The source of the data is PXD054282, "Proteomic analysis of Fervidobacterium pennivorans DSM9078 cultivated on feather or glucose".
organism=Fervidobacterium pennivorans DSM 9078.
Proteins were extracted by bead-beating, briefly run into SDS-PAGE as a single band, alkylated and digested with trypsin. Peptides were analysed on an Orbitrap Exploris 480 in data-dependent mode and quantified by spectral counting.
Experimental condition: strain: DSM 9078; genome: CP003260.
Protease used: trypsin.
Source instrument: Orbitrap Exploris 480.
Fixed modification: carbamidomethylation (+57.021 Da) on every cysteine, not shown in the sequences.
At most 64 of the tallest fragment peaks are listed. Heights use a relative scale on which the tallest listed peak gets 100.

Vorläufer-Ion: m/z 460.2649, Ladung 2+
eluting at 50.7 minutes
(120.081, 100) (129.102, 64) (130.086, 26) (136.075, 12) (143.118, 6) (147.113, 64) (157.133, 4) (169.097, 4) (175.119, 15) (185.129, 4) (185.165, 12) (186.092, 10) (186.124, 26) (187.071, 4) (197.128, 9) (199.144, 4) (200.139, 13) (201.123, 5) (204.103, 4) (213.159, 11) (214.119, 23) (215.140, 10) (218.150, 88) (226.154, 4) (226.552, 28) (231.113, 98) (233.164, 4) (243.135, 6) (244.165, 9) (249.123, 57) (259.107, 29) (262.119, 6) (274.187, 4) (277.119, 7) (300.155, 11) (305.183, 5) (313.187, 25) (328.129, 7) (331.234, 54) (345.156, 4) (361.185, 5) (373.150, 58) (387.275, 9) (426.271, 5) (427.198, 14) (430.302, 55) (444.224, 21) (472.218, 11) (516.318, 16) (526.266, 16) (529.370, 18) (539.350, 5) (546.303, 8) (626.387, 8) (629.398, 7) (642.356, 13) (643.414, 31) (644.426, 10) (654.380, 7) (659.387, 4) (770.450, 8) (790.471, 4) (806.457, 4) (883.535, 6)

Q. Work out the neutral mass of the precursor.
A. Multiplying (m/z − 1.00728) by 2 gives a neutral mass of 918.515 Da.

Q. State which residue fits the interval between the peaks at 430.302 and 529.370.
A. A difference of 99.068 is observed; it matches valine (V), residue mass 99.068.

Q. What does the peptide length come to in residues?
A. Residue count: 8.

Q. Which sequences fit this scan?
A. EFNVVIAK
Confidence in the match: 99%

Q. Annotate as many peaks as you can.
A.
  120.081 F immonium
  218.150 y2
  129.102 y1-H2O
  147.113 y1
  373.150 b3-H2O
  249.123 a2
  430.302 y4
  331.234 y3
  643.414 y6
  259.107 b2-H2O
  186.124 int. NV-CO
  130.086 y1-NH3
  313.187 int. NVV
  214.119 int. NV
  529.370 y5
  200.139 y2-H2O
  185.165 int. VI-CO
  213.159 int. VI
  472.218 b4-H2O
  626.387 y6-NH3
  277.119 b2
  262.119 int. FN
  426.271 int. NVVI
  201.123 y2-NH3
  361.185 int. FNV
  199.144 int. VV
  157.133 int. IA-CO
  185.129 int. IA

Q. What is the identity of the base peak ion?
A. Identity of m/z 120.081: F immonium - the immonium ion of phenylalanine.